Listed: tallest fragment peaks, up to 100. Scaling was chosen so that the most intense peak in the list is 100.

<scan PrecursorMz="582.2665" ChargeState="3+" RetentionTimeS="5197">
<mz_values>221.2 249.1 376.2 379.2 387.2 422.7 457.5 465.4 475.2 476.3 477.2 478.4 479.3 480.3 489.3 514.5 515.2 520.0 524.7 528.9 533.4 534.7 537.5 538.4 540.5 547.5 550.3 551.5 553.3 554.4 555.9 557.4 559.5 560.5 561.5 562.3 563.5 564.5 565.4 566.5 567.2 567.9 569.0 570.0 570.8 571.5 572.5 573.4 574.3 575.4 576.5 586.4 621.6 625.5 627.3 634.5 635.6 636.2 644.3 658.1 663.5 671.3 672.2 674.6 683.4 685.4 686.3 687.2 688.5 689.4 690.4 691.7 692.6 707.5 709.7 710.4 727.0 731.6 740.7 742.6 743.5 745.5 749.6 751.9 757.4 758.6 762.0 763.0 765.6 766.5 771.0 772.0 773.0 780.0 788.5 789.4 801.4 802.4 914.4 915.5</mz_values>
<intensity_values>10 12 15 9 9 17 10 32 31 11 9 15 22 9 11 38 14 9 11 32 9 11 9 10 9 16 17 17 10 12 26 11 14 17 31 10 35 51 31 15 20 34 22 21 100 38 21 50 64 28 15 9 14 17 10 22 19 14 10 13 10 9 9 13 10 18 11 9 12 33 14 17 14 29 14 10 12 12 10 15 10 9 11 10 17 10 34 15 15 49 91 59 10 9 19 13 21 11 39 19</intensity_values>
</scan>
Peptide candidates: {"GFGTDEQAIVDVVSNR with a calcium ion in place of two protons (+37.947 Da) (unlocalised)": 0.90}
Protein: Annexin (Anxa7, F7F6D1); Residues: 209-224; Organism: Rattus norvegicus; Precursor neutral mass: 1743.778 Da
Matched peaks: y3 = 376.2 | b8^2 = 422.7 | y4 = 475.2 | y4 isotope = 476.3 | b9^2 = 479.3 | b10^2 = 528.9 | y5 = 574.3 | y5 isotope = 575.4 | b11^2 = 586.4 | y11^2 = 634.5 | b13^2 = 685.4 | y6 = 689.4 | y6 isotope = 690.4 | y14^2 = 771.0 | y7 = 788.5 | y7 isotope = 789.4

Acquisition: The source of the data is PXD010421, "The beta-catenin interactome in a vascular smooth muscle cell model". Sample from Rattus norvegicus. Recorded for this sample: strain: A10 (ATCC CRL-1476); material: aortic vascular smooth muscle cells; medium: high glucose DMEM with 10% fetal bovine serum; treatment: rabbit serum control pull-down; extract: immunoprecipitate eluate. Enzyme: trypsin. Recorded with CID fragmentation (instrument: LTQ Orbitrap Elite). Expect fragment mass errors of up to 0.5 m/z.